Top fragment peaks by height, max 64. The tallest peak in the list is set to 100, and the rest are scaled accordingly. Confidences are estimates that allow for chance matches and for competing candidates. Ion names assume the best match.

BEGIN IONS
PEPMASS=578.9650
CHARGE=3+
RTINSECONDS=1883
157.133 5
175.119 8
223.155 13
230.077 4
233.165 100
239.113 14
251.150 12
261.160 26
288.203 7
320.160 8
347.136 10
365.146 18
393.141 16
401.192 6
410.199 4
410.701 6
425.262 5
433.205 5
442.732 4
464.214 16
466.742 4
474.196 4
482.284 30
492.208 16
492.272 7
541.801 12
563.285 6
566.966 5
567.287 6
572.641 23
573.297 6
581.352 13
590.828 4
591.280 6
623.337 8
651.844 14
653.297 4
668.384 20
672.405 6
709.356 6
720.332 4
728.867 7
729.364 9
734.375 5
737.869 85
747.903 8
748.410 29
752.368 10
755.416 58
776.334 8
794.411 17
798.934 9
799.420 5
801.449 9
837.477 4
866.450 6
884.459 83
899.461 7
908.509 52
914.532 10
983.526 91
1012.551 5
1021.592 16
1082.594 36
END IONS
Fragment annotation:
ion	m/z
y1 +R	175.119
y2 +I	288.203
y3 +H	425.262
y4 +G	482.284
y5 +V	581.352
y6 +S	668.384
y7 +S	755.416
y8 +E	884.459
y8++	442.732
y9 +V	983.526
y9++	492.272
y10 +V	1082.594
y10++	541.801
y11++ +Y	623.337
y12++ +G	651.844
y13++ +D	709.356
y14++ +G	737.869
y15++ +L	794.411
b2 +FL	261.160
b4 +GD	433.205
b6 +GY	653.297
b7 +V	752.368
y8-H2O	866.450
y14-H2O++	728.867
a2	233.165
int GDG	230.077
int GYV	320.160
int GDGY	393.141
y14-H2O++ isotope	729.364
Match: FLGDGYVVESSVGHIR
How sure: very high
Other contenders: none found
Modifications: none
Molecular formula: C78H119N21O24
Calculated monoisotopic mass: 1733.8737 Da
Error: -0.3 ppm
Explained intensity: 66%
Source protein: DNA topoisomerase 1 (topA, A0A0D8FUM1)
Neutral mass: 1733.873 Da
Order not shown by the fragments: none
Another precursor seems to contribute: HIATDLTFIK (2+, m/z 579.83): b2 251.150, y7 837.477, b8 899.461, y8 908.509, b9 1012.551, y9 1021.592

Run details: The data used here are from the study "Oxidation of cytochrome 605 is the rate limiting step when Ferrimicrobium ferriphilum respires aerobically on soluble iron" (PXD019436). The biological source of the sample is Ferrimicrobium acidiphilum DSM 19497. Conditions of this sample: strain: DSM 19497; material: cells. Digestion protease: trypsin. The instrument was Orbitrap Fusion, and the fragmentation method was HCD.